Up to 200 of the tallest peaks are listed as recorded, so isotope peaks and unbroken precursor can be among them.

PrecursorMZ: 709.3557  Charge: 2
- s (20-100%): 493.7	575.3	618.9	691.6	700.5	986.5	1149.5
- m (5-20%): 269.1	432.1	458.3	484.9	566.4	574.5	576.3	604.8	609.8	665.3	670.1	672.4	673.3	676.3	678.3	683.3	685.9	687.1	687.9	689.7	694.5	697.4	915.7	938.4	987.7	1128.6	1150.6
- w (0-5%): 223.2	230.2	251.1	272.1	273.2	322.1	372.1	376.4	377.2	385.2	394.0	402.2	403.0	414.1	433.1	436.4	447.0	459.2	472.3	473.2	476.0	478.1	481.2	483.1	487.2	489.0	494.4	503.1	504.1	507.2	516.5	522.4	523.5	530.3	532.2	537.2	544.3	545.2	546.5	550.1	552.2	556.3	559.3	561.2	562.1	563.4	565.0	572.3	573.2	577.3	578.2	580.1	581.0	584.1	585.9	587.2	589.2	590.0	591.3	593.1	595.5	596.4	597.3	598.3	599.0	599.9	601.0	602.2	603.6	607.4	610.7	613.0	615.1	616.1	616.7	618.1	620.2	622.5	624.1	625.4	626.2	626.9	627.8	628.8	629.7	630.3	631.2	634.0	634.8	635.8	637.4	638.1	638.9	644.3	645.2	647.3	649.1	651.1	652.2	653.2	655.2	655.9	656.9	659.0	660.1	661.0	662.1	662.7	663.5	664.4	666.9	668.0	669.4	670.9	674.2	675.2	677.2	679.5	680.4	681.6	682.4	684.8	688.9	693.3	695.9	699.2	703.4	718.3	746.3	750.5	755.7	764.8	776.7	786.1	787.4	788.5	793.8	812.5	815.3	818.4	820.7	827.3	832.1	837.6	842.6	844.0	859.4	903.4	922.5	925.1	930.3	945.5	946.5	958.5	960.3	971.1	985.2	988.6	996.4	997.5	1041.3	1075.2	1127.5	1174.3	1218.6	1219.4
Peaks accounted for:
y2 +SY: 269.1
y3 +Y: 432.1
y4 +A: 503.1
y5 +Q: 631.2
y6 +D: 746.3
b2 +[+229.1629]-DL: 458.3
b3 +T: 559.3
b4 +L: 672.4
b5 +D: 787.4
b7 +QA: 986.5
b8 +Y: 1149.5
y2-H2O: 251.1
b9-H2O: 1218.6
precursor-H2O++: 700.5
y3 M+1: 433.1
b2 M+1: 459.2
b5 M+1: 788.5
b7 M+1: 987.7
b8 M+1: 1150.6
b9-H2O M+1: 1219.4
Putative peptide: [+229.1629]-DLTLDQAYSY, probability 99%
Formula: C61[13C]4H97N12[15N]O22
Intensity explained: 24%
Protein: Tryptophan--tRNA ligase, cytoplasmic (WARS1, P23381)
Organism: Homo sapiens
Specificity: one end was not made by the enzyme
Residues whose order the peaks leave open: D1-L2, S9-Y10

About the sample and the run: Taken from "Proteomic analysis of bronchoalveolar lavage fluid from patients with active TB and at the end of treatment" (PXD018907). Sample source (organism): Homo sapiens. The sample: material: bronchoalveolar lavage fluid supernatant; mixed groups: active TB pretreatment and end of treatment in one TMT set; extract: albumin and IgG depleted, C18 StageTip fractionated peptides; fraction: fraction 2. Enzymatic digestion was performed using trypsin. The fragmentation method was CID, and the measurements were made on Orbitrap Fusion Lumos. Fragments were measured at unit resolution, so match them within 0.5 m/z.